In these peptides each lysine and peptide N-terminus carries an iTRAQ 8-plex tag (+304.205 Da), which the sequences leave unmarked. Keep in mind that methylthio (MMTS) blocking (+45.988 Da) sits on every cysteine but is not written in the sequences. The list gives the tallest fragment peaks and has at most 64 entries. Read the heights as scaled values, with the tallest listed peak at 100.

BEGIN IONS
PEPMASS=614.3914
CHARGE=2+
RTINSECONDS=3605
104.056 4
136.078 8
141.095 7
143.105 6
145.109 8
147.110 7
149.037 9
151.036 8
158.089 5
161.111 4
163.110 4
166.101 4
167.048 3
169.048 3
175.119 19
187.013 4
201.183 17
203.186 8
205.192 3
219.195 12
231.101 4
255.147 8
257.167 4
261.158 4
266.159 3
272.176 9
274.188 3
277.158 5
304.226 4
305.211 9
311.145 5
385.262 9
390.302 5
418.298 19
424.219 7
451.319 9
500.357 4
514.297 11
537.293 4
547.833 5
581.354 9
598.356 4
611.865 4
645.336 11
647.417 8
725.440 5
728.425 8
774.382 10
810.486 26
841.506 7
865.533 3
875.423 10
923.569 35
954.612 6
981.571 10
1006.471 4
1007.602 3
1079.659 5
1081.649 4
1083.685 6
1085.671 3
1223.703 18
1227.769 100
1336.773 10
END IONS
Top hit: IYFLLVR
Conf.: 99%
PTMs: only the fixed ones
Chemical formula: C54[13C]7H98N13[15N]O12
Mass error: -0.9 ppm
Share of listed intensity explained: 39%
Backbone bonds with an ion: 6 of 6
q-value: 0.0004
Neutral mass: 1226.768 Da
Order not fixed by the main ion series: none
Peak assignments: 136.078 is immonium Y; 175.119 is y1; 274.188 is y2; 305.211 is whole tag; 390.302 is a1; 418.298 is b1; 500.357 is y4; 581.354 is b2; 647.417 is y5; 728.425 is b3; 810.486 is y6; 841.506 is b4; 954.612 is b5; 1227.769 is parent

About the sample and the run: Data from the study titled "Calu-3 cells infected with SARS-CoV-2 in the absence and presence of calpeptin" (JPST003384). Biological source: Homo sapiens. The digesting enzyme was trypsin. The experiment used TripleTOF 5600 as its mass spectrometer.